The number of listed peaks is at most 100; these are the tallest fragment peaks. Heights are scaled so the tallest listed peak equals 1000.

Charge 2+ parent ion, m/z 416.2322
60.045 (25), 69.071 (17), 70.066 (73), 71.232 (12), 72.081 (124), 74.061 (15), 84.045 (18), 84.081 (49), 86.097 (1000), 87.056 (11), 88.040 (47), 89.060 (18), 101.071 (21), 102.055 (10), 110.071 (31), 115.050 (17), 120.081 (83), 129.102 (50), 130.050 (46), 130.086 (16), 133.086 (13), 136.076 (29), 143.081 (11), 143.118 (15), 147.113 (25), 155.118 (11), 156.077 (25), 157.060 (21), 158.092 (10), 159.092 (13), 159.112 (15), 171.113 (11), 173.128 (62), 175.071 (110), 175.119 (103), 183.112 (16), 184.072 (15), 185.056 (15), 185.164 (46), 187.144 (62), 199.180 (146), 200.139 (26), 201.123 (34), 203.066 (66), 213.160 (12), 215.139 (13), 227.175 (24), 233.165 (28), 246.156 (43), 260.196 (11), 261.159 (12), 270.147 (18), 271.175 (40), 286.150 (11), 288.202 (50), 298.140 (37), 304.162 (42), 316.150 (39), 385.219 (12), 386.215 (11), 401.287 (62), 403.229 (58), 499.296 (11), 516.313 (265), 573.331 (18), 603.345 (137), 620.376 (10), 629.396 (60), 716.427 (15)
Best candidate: SDILDLR, probability 50%; SDIIDLR, probability 50%
Peak identities for the first candidate:
175.12,y1+
288.20,y2+
403.23,y3+
516.31,y4+
629.40,y5+
203.07,b2+
316.15,b3+
158.09,y1-NH3+
271.18,y2-NH3+
385.22,y3-H2O+
185.06,b2-H2O+
298.14,b3-H2O+
60.05,a1+
175.07,a2+
199.18,internal IL-CO
227.18,internal IL
86.10,immonium L/I
88.04,immonium D

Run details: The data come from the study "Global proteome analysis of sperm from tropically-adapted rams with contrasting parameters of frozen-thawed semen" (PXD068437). Material from Ovis aries was analysed. Digestion protease: trypsin. Measured on Q Exactive Plus.